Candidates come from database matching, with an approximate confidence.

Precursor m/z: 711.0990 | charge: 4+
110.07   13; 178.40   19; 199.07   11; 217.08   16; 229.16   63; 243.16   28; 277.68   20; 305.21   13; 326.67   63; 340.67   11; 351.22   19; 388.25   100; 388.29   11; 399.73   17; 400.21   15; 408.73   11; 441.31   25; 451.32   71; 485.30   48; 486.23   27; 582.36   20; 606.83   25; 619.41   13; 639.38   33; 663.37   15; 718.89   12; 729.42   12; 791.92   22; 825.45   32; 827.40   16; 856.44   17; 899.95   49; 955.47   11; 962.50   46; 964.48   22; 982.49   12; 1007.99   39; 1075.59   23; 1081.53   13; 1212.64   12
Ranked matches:
- (+304.21)-T(+79.97)PPFSESEEQLHLHDAGMK(+304.21), probability 99%
PTMs: a TMTpro tag on the N-terminus, phosphorylation on T1 and a TMTpro tag on K19
Chemical formula: C109[13C]14H192N27[15N]4O41PS
Error: -1.1 ppm
Intensity explained: 59%
Bond coverage: 15 of 18
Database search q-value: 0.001
Precursor neutral mass: 2840.367 Da
Order not shown by the fragments: E9-Q10, D15-A16
Fragment ions: 110.07 [imm(H)]; 199.07 [internal SE-H2O]; 217.08 [internal SE]; 305.21 [whole tag]; 451.32 [y1]; 485.30 [b2-H3PO4]; 486.23 [b1]; 582.36 [y2]; 606.83 [y8++]; 639.38 [y3]; 663.37 [y9++]; 718.89 [y10-NH3++]; 729.42 [b4-H3PO4]; 791.92 [y11++]; 825.45 [y5]; 827.40 [b4]; 856.44 [y12++]; 899.95 [y13++]; 955.47 [y14-H2O++]; 962.50 [y6]; 964.48 [y14++]; 1007.99 [y15++]; 1075.59 [y7]; 1081.53 [y16++]; 1212.64 [y8]

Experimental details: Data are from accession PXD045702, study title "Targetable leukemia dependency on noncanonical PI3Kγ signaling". The sample was prepared from Homo sapiens. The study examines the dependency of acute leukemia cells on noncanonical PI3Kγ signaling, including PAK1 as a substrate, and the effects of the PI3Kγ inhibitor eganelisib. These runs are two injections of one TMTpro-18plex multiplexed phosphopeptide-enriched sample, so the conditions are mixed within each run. The sample: extract: phosphopeptide enrichment (Fe-NTA). Digestion was done with trypsin. Acquired on Orbitrap Fusion Lumos with HCD.